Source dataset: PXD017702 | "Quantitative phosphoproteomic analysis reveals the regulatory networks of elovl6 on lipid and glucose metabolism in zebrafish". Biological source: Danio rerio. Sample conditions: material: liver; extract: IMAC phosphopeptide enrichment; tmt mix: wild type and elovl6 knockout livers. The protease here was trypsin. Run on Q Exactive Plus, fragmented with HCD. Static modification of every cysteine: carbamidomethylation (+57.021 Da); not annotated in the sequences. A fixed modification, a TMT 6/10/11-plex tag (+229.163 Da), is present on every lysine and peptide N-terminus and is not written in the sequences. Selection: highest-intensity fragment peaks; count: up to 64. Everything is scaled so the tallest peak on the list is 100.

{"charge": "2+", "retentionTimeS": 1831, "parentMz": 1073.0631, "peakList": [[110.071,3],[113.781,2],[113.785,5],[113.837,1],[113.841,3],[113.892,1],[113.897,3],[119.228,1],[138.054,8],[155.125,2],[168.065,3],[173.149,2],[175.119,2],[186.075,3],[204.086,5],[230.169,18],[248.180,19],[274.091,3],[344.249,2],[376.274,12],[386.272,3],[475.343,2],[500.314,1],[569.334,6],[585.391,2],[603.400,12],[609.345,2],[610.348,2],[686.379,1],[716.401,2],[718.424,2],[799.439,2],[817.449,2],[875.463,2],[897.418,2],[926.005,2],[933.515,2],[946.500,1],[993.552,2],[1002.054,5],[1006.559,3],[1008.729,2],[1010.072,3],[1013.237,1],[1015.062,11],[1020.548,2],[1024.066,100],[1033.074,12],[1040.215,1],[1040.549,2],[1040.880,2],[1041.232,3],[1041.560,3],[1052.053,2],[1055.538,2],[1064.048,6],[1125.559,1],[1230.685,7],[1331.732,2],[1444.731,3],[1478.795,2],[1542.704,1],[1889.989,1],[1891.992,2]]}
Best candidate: RNS[+79.9663]FTPLSSQDQVK (0.99)
Modified residues: phosphorylation on S3
Elemental formula: C84[13C]8H152N23[15N]2O31P
Calculated mass: 2144.1033 Da
Intensity explained: 58%
Backbone bonds with an ion: 11 of 13
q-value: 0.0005
Protein: 6-phosphofructo-2-kinase/fructose-2, 6-bisphosphatase 2a isoform X3 (pfkfb2a, A0AC58IJA5)
Taxon: Danio rerio
Marked peaks: 1024.07 (p-H3PO4++); 230.17 (whole tag); 603.40 (y3); 376.27 (y1); 1230.69 (y9); 1064.05 (p-H2O++); 569.33 (b3-H3PO4); 386.27 (b1); 1444.73 (b11-H3PO4); 716.40 (b4-H3PO4); 475.34 (y2); 1478.80 (y11); 897.42 (b5-H2O); 1020.55 (y7); 585.39 (y3-H2O); 817.45 (b5-H3PO4); 1331.73 (y10); 718.42 (y4); 933.52 (y6); 500.31 (b2); 1125.56 (b7); 1542.70 (b11)